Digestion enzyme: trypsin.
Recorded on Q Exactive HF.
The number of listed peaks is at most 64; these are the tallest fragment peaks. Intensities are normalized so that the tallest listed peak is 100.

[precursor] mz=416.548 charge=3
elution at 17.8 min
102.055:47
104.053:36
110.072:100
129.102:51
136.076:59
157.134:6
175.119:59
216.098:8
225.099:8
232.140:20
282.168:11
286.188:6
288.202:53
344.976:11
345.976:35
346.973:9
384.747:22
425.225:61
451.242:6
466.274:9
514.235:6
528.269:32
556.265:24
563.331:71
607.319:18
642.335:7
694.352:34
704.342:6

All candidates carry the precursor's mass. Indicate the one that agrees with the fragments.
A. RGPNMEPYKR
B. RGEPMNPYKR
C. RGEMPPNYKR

Choice A (RGPNMEPYKR).

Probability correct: 99%
Labelled peaks:
175.119  y1
466.274  y3
563.331  y4
282.168  y4++
425.225  b4
556.265  b5
286.188  y2-NH3
528.269  a5
102.055  Imm-E
104.053  Imm-M
136.076  Imm-Y